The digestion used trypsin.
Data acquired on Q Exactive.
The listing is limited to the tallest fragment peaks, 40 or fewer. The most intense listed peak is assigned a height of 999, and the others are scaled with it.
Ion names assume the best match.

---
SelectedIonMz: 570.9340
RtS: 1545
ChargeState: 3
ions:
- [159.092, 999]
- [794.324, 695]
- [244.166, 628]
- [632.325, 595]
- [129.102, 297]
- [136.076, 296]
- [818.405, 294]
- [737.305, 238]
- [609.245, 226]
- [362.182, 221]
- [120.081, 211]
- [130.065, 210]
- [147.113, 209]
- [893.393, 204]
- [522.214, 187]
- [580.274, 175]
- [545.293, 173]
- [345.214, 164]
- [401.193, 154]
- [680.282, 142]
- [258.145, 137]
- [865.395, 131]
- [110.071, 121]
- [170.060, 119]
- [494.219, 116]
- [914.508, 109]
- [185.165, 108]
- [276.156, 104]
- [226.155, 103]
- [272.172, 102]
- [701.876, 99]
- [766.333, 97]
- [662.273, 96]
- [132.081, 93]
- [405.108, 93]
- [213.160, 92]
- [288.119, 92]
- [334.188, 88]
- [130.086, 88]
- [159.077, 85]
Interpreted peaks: 147.113 (y1 +K); 244.166 (y2 +P); 345.214 (y3 +T); 545.293 (y5 +AE); 632.325 (y6 +S); 818.405 (y7 +W); 362.182 (b3 +(-17.03)-QIH); 522.214 (b4 +C(+57.02)); 609.245 (b5 +S); 680.282 (b6 +A); 737.305 (b7 +G); 794.324 (b8 +G); 893.393 (b9 +V); 129.102 (y1-H2O); 130.086 (y1-NH3); 226.155 (y2-H2O); 401.193 (y7-NH3^2); 662.273 (b6-H2O); 334.188 (a3); 494.219 (a4); 766.333 (a8); 865.395 (a9); 159.077 (internal SA); 288.119 (internal SAE); 110.071 (immonium H); 159.092 (immonium W)
Leading candidate: (-17.03)-QIHC(+57.02)SAGGVWSAETPK - 99%
Molecular formula: C74H111N21O24S
Calculated mass: 1709.7832 Da
Precursor mass error: -1.7 ppm
Share of listed intensity explained: 77%
Measured neutral mass: 1709.780 Da
Residues whose order the peaks leave open: Q1-H3, A12-E13